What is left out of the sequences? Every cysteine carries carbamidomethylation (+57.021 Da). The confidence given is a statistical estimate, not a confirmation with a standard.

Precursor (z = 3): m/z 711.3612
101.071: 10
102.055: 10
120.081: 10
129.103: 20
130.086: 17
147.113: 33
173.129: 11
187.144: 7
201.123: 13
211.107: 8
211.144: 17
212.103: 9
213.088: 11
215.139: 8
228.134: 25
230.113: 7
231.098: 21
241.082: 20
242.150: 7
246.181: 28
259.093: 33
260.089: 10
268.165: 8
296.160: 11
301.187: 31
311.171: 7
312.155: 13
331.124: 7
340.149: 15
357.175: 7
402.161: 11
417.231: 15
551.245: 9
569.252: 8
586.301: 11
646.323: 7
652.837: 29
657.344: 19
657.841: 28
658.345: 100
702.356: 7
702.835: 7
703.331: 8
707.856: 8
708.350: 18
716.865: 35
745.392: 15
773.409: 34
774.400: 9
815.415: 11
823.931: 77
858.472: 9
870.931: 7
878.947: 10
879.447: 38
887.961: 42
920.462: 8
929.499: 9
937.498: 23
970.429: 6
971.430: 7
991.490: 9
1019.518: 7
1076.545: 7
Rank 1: EEVQTLQAELACRQTEVK
Conf.: 0.99
Bonds covered: 9 of 17
Marked peaks: y14++ (823.931), y15++ (887.961), y15-NH3++ (879.447), y12++ (716.865), y13++ (773.409), y1 (147.113), b2 (259.093), y11++ (652.837), y2 (246.181), int. VQ (228.134), y16++ (937.498), a2 (231.098), y1-H2O (129.103), b2-H2O (241.082), y12-NH3++ (708.350), y1-NH3 (130.086), b3-H2O (340.149), y14-NH3++ (815.415), y15-H2O++ (878.947), imm Q (101.071), a1 (102.055), int. QT-H2O (212.103), y7 (920.462), b5-H2O (569.252), int. TL (215.139), y12-H2O++ (707.856), int. LQ (242.150), int. QT (230.113), int. EVQ (357.175), int. TL-CO (187.144)

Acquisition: Material from Homo sapiens was analysed. Recorded for this sample: material: colorectal tissue, microdissected cells (FFPE); clinical group: adenoma. The enzyme used for digestion was trypsin. Fragmentation type: HCD.